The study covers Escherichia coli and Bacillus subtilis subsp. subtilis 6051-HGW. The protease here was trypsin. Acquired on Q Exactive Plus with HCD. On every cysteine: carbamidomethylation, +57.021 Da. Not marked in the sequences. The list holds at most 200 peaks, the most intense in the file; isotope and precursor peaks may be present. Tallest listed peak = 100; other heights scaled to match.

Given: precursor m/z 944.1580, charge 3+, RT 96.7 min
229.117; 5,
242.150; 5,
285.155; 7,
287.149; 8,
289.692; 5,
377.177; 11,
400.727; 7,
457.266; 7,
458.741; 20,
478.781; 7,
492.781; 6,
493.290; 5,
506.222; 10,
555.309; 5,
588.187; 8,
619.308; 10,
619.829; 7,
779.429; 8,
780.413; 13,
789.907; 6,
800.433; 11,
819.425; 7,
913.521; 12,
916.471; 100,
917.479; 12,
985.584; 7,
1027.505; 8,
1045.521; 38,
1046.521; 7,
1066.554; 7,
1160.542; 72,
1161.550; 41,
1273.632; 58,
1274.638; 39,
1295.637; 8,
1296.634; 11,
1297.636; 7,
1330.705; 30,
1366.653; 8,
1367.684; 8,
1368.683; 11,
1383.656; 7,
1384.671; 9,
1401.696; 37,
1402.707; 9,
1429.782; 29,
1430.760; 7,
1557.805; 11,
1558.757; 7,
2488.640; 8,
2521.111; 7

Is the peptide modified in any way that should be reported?
No, none.

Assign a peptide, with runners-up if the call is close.
FRPSLAQLATSTGVQIDEPSLLESDR
Estimated confidence: near certain, 99%
Also possible: nothing close

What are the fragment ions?
377.18 y_3, 506.22 y_4, 619.31 y_5, 819.43 y_7, 916.47 y_8, 458.74 y_8++, 1045.52 y_9, 1160.54 y_10, 1273.63 y_11, 1401.70 y_12, 1557.81 y_14, 800.43 b_7, 400.73 b_7++, 913.52 b_8, 457.27 b_8++, 492.78 b_9++, 1330.71 b_13, 1429.78 b_14, 779.43 b_15++, 1027.51 y_9-H2O, 1383.66 y_12-H2O, 1384.67 y_12-NH3, 287.15 b_2-NH3, 229.12 int(ID), 242.15 int(QL), 285.16 int(GVQ), 917.48 y_8 M+1, 1046.52 y_9 M+1, 1161.55 y_10 M+1, 1274.64 y_11 M+1, 1402.71 y_12 M+1